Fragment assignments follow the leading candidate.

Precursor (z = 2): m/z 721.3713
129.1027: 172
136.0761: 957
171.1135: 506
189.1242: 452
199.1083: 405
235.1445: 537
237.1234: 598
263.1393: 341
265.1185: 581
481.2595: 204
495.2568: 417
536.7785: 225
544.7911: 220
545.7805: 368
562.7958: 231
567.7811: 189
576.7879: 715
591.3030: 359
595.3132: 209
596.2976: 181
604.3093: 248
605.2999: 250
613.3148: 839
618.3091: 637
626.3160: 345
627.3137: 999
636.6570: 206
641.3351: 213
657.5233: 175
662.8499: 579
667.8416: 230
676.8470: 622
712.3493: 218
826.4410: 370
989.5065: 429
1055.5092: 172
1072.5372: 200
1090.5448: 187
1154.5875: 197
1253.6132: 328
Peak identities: 136.08 Imm-Y | 171.11 a2 | 189.12 y2 | 199.11 b2 | 235.14 int VY-CO | 237.12 int YT-CO | 263.14 int VY | 265.12 int YT | 495.26 b8++ | 536.78 b9-H2O++ | 545.78 b9++ | 613.31 y10-H2O++ | 618.31 b10-H2O++ | 627.31 b10++ | 667.84 b11-H2O++ | 676.85 b11++ | 826.44 b7 | 989.51 b8 | 1072.54 b9-H2O | 1090.54 b9 | 1253.61 b10
Best candidate: TPEDRKVYTYVA (secure, 99%)
Modified residues: none | Chemical formula: C65H100N16O21 | Mass error: +2.2 ppm | Intensity explained: 67%

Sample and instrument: The study's record names Homo sapiens and Mus musculus. Conditions of this sample: material: cortex; genotype: wild type; treatment: immunoprecipitation with anti-CUL3; time: adult; extract: immunoprecipitate. Digested with trypsin. Precursors were fragmented using HCD; instrument: Q Exactive.